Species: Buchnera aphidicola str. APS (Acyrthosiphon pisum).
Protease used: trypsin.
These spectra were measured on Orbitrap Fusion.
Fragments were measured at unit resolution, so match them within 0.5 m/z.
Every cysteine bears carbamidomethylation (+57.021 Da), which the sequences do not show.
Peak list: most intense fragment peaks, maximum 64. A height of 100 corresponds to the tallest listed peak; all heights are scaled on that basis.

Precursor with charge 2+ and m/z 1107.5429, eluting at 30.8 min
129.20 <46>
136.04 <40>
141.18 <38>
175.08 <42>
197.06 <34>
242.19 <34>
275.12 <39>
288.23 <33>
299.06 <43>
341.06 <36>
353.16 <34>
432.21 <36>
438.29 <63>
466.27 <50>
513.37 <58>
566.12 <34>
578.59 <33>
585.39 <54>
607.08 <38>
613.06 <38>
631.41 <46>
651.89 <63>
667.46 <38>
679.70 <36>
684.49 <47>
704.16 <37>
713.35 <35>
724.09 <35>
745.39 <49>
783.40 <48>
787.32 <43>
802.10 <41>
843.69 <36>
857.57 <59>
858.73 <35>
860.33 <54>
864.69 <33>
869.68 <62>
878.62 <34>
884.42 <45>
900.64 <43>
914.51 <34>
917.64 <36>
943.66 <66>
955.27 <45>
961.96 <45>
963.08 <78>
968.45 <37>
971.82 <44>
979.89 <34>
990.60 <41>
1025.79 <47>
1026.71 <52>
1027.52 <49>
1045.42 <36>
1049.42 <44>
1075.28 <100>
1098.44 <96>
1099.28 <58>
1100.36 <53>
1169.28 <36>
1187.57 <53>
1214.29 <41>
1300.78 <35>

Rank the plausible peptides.
- AQEHFTSLLSNEPENTQIR, very high, 99%

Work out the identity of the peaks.
175.08 = y1, 288.23 = y2, 466.27 = b4, 631.41 = y5, 783.40 = b7-H2O, 857.57 = y7, 858.73 = y7 13C, 914.51 = b8, 943.66 = y16++, 1098.44 = precursor-H2O++, 1187.57 = y10, 1300.78 = y11

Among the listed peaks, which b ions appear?
b4 and b8.

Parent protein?
Fe/S biogenesis protein NfuA (nfuA, P57609), residues 8 to 26.